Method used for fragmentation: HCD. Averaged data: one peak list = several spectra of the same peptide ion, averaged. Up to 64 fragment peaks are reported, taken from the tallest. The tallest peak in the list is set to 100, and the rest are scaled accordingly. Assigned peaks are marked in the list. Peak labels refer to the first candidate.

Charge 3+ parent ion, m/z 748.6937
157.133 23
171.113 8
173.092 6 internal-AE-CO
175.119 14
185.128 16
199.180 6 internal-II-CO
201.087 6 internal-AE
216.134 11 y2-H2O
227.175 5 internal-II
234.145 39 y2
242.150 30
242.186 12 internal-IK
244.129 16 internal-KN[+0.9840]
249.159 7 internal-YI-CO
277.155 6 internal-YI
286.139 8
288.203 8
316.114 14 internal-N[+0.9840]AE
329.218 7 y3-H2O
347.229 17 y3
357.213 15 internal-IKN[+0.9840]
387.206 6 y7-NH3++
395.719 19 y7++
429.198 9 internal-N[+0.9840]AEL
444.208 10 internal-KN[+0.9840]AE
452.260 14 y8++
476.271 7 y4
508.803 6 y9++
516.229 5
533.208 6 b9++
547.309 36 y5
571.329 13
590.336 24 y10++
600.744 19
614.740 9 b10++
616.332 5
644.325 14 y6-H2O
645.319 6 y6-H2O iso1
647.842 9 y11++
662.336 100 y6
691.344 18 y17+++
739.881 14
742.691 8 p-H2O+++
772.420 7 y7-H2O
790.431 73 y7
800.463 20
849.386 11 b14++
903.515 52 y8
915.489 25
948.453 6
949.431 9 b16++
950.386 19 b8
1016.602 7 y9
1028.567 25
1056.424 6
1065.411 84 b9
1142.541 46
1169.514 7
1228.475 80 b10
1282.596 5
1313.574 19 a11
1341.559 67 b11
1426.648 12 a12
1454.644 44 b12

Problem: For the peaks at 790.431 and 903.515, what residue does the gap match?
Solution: Here the gap is 113.084, a match for leucine or isoleucine (L/I) with its residue mass of 113.084.

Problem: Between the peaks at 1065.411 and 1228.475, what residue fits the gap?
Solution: A gap of 163.064 fits tyrosine (Y), residue mass 163.063.

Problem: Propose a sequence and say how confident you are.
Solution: GDYEDRVDDYIIKN[+0.9840]AELSK (high, 99%)